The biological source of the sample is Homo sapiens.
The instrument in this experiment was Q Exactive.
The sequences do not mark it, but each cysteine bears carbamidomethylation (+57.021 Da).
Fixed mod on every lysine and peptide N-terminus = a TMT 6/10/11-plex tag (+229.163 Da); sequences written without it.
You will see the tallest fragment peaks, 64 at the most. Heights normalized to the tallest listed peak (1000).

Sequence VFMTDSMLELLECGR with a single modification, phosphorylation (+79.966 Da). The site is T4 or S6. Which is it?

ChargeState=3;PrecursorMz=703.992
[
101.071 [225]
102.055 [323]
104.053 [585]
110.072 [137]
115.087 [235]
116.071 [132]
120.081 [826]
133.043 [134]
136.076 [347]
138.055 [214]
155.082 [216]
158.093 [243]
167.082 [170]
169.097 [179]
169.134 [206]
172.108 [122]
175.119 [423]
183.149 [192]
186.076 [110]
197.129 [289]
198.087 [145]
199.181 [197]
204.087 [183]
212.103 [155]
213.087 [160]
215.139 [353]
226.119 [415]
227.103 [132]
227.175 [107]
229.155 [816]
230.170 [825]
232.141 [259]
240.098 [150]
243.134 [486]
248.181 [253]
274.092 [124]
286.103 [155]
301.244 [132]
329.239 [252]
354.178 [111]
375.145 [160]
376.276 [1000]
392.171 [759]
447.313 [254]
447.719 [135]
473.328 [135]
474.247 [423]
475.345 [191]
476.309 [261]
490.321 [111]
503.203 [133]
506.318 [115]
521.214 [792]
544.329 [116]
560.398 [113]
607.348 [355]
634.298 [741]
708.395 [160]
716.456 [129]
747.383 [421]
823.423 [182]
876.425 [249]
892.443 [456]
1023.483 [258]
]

The peptide is VFMTDS(+79.97)MLELLECGR, with the modification on S6. A fit to b4 at 708.395 and b5 at 823.423 is obtained with S6 and not with T4.

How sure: very high, 99%
What each peak is: y1 = 175.119 | y2 = 232.141 | y3 = 392.171 | y4 = 521.214 | y5 = 634.298 | y6 = 747.383 | y7 = 876.425 | b1 = 329.239 | b2 = 476.309 | b3 = 607.348 | b4 = 708.395 | b5 = 823.423 | y1-NH3 = 158.093 | y3-NH3 = 375.145 | y4-H2O = 503.203 | b6-H3PO4 = 892.443 | b7-H3PO4 = 1023.483 | a1 = 301.244 | internal-LL-CO = 199.181 | internal-LE-CO = 215.139 | internal-LL = 227.175 | internal-LE = 243.134 | imm. E = 102.055 | imm. M = 104.053 | imm. F = 120.081 | imm. C(cam) = 133.043 | cleaved tag = 230.170